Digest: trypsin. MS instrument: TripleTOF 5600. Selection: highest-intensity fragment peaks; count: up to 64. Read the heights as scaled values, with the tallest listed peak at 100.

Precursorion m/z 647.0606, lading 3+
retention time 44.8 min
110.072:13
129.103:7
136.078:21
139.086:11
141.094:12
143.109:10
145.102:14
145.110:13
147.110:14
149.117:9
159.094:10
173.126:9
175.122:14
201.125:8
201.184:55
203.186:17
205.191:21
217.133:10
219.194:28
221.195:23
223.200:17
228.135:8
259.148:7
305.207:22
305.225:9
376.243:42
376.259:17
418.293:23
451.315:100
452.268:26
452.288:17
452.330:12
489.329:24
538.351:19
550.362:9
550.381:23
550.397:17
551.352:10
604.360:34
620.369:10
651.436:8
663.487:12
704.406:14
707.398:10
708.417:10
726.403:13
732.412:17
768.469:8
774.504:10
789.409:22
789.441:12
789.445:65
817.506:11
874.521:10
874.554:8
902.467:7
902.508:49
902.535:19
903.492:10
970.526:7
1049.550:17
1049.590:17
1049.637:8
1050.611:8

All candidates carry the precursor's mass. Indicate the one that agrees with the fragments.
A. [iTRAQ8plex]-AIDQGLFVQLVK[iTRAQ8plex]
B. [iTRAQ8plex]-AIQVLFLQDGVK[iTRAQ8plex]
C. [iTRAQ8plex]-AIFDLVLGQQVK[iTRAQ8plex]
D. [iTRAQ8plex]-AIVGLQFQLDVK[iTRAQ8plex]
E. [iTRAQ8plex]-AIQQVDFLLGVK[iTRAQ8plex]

It's A: [iTRAQ8plex]-AIDQGLFVQLVK[iTRAQ8plex].

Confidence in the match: 99%
Explained peaks:
451.315 → y1
376.243 → b1
604.360 → b3
489.329 → b2
550.381 → y2
902.535 → b6
1049.590 → b7
732.412 → b4
789.441 → b5
774.504 → y4-NH3
874.521 → a6